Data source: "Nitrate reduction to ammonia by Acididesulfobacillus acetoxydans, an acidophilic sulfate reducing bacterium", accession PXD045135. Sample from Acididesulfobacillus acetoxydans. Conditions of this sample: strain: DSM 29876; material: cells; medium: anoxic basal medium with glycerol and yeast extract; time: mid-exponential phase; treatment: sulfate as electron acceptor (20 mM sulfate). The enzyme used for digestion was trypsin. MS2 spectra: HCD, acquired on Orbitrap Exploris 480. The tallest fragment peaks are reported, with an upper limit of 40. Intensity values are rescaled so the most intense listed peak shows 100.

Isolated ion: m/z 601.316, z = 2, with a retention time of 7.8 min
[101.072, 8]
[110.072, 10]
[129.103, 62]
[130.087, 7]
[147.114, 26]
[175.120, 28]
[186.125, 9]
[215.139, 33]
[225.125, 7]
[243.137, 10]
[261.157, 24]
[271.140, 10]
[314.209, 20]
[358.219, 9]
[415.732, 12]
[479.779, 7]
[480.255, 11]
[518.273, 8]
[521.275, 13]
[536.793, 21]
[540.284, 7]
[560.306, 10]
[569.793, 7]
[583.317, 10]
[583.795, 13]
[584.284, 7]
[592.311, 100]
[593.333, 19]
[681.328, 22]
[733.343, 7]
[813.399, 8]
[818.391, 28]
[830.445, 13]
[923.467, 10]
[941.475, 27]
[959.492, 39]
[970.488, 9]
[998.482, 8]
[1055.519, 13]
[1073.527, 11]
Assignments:
  147.11 y1 +K
  261.16 y3 +GG
  560.31 y6 +LGE
  830.45 y8 +NR
  415.73 y8++
  959.49 y9 +E
  480.26 y9++
  536.79 y10++ +L
  243.14 b2 +EL
  941.48 b8
  998.48 b9 +G
  1055.52 b10 +G
  129.10 y1-H2O
  130.09 y1-NH3
  186.13 y2-H2O
  225.13 b2-H2O
  923.47 b8-H2O
  215.14 a2
  592.31 prec-H2O++
Proposed peptide: ELENRLGEGGK, secure
Molecular formula: C49H84N16O19; Intensity explained: 63%; From protein: Exonuclease SbcCD, C subunit (DEACI_0471, A0A8S0X548); Measured neutral mass: 1200.617 Da